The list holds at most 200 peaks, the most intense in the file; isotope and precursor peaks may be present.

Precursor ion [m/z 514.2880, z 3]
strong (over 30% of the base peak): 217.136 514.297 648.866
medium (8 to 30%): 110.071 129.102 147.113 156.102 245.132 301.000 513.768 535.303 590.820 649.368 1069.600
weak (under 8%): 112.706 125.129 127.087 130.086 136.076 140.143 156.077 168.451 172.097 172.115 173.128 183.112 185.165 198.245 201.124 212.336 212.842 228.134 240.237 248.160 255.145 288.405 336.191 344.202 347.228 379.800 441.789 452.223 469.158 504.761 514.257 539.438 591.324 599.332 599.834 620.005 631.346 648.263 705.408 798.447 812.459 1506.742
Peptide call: MLVQGK(lac)SHGAVLTK
Match probability: 0.85
Also possible: -
Mods: lactylation on K6; Elemental formula: C67H117N19O20S; Theoretical neutral mass: 1539.8443 Da; Share of listed intensity explained: 39%; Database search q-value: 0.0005; Measured neutral mass: 1539.842 Da; Order not shown by the fragments: G5-K6, S7-L12
Ion assignments: 147.113 y1 +K | 248.160 y2 +T | 812.459 y8 | 1069.600 y10 +GK(lac) | 535.303 y10++ | 599.332 y11++ +Q | 648.866 y12++ +V | 705.408 y13++ +L | 245.132 b2 +ML | 344.202 b3 +V | 129.102 y1-H2O | 130.086 y1-NH3 | 217.136 a2 | 228.134 int(VQ) | 110.071 immonium H | 599.834 y11++ 13C | 649.368 y12++ 13C

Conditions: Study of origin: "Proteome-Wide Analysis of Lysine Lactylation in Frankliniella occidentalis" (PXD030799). Source organism: Frankliniella sp. BIOUG14947-G11. Sample details: material: whole insect; extract: anti-lactyllysine immunoaffinity enrichment. Digestion of the proteins employed trypsin. Mass spectrometer Q Exactive HF, fragmentation HCD.